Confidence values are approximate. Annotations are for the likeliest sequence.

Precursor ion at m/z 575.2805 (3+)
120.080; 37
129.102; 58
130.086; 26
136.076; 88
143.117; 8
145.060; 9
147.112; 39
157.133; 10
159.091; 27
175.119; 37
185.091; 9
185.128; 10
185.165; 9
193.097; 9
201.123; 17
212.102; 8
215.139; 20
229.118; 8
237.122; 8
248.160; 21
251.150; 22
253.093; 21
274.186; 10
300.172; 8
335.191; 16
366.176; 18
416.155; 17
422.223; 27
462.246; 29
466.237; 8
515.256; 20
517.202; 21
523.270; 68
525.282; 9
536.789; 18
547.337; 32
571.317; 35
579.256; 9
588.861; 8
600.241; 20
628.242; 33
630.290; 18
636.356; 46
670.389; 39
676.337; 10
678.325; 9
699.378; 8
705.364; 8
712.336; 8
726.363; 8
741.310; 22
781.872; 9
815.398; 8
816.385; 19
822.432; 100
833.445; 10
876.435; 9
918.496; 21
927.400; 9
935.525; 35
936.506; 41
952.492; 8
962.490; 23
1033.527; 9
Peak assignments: y_1 +K (147.112), y_2 +T (248.160), y_3 +S (335.191), y_4 +S (422.223), y_5 +T (523.270), y_6 +I (636.356), y_7 +W (822.432), y_8 +I (935.525), y_9(2+) +H (536.789), y_12(2+) +TYD (726.363), b_2 +GS (145.060), y_1-H2O (129.102), y_1-NH3 (130.086), y_8-NH3 (918.496), y_13-NH3(2+) (781.872), int. IT (215.139), int. HI (251.150), int. DH (253.093), int. IW (300.172), int. DHI (366.176), int. YDH (416.155), int. TYDH (517.202), Y immonium (136.076), W immonium (159.091)
Peptide matches:
1. GSQTYDHIWITSSTK: 0.99
Modified residues: none
Theoretical neutral mass: 1722.8213 Da
Precursor mass error: -1.0 ppm
Matched intensity: 54%
Cleavages seen: 11 of 14
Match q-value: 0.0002
Protein match: Uncharacterized protein (MEDL_10751, A0A8S3QKQ5)
Protein's organism: Mytilus edulis
Residues whose order the peaks leave open: G1-S2, T4-D6
Probable second peptide in the scan: RLGLTEYEAIQEM[+15.9949]R [z=3] - y_1 (175.119), y_4 (579.256), b_6 (670.389), b_7 (833.445), b_8 (962.490), b_9 (1033.527)

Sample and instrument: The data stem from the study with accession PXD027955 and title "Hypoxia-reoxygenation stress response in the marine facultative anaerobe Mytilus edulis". The specimen is from Mytilus edulis. Sample details: material: digestive gland mitochondria; extract: phosphoprotein enrichment; treatment: normoxic control. The digesting enzyme was trypsin. The instrument used was Q Exactive.